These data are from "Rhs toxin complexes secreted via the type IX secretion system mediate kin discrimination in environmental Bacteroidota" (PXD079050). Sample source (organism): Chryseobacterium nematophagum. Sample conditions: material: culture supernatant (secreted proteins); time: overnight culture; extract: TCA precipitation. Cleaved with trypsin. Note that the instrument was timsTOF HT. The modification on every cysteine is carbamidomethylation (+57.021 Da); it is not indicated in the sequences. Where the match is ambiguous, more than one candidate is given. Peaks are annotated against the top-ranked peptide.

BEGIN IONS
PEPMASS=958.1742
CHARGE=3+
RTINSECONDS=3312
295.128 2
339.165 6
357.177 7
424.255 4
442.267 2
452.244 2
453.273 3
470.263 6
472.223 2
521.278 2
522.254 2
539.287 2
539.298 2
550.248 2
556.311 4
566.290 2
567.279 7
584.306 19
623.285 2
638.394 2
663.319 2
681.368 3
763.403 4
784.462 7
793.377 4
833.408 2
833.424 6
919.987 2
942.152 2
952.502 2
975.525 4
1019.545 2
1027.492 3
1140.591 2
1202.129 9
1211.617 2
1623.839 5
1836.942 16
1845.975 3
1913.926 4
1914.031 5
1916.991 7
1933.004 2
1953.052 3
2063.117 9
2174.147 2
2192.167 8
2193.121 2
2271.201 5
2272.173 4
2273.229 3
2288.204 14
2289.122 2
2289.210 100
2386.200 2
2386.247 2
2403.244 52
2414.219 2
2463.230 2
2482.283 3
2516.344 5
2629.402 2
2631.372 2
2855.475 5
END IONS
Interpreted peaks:
y23: 2289.210
y24: 2403.244
b5: 584.306
y19: 1836.942
y24++: 1202.129
y21: 2063.117
y22: 2192.167
b5-NH3: 567.279
b3: 357.177
b4: 470.263
b3-H2O: 339.165
y8: 833.424
y23-H2O: 2271.201
y17: 1623.839
y25: 2516.344
y20++: 975.525
y23-NH3: 2272.173
b7-NH3: 793.377
a5: 556.311
b6: 681.368
y10: 1027.492
internal PEIL: 453.273
b5-H2O: 566.290
prec-NH3+++: 952.502
y20-NH3: 1933.004
a4: 442.267
b9-NH3: 1019.545
y24-NH3: 2386.200
y12: 1211.617
y22-H2O: 2174.147
y6: 623.285
y11: 1140.591
ID: ELNLNPEILNVNGGAIALGHPLGCTGTK [very likely]
PTMs: only the fixed ones | Intensity explained: 75% | Backbone bonds with an ion: 13 of 27 | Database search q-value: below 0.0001 | Measured neutral mass: 2871.501 Da | Residues whose order the peaks leave open: E1-N3, N10-V11, N12-I16, G19-H20, P21-L22, G23-K28